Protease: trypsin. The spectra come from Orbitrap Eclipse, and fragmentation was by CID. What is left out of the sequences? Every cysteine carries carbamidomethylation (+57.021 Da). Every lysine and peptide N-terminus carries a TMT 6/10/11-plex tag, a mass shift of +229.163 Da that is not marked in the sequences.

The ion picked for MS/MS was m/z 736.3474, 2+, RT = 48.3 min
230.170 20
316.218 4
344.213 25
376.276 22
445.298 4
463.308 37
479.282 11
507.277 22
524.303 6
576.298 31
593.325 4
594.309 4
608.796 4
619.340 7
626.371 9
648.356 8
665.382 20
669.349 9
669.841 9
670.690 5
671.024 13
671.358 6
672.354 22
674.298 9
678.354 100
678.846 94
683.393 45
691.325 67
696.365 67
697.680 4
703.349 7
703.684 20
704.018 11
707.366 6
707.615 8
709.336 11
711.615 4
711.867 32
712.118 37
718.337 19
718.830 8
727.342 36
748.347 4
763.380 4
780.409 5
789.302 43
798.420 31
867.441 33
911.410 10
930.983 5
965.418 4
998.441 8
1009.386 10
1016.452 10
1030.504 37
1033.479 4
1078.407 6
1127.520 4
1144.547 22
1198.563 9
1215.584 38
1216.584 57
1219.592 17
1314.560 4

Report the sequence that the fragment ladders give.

The precursor, m/z 736.3474 with charge state 2+, has neutral mass 1470.680 Da.

Series: y; read from: C-terminus; start: water plus a proton (19.018):
y1 376.276: +357.258 = K(+229.16)
y2 463.308: +87.032 = S
y3 626.371: +163.063 = Y
y4 683.393: +57.022 = G
y5 798.420: +115.027 = D
y6 965.418: +166.998 = S(+79.97)
Subtracting the last y ion from MH+: 506.27 = maybe N + Y, after taking off the terminal +229.16; order not shown

Beginning at a proton (1.007), read the b ions from the N-terminus:
b1 344.213: +343.206 = N with the terminal +229.16
b2 507.277: +163.064 = Y
b? 789.302: +282.025 = a gap of unknown composition
b? 1009.386: +220.084 = maybe G + Y; order not shown
Beyond the last b ion, up to the whole peptide (MH+, less water): 444.29 = maybe K(+229.16) + S; order not shown

Peptide matched to the spectrum: NYS[+79.9663]DGYSK, computed mass 1470.680 Da.

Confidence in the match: 0.99
Peak identities:
- cleaved tag, 230.170
- a1, 316.218
- b1, 344.213
- y1, 376.276
- y2-H2O, 445.298
- y2, 463.308
- a2, 479.282
- b2, 507.277
- b3-H3PO4, 576.298
- y3, 626.371
- y4-H2O, 665.382
- y4, 683.393
- b4-H3PO4, 691.325
- precursor-H2O^2+, 727.342
- b5-H3PO4, 748.347
- y5-H2O, 780.409
- b4, 789.302
- y5, 798.420
- y6-H3PO4, 867.441
- b6-H3PO4, 911.410
- y6, 965.418
- b7-H3PO4, 998.441
- b6, 1009.386
- y7-H3PO4, 1030.504
- b7-H2O, 1078.407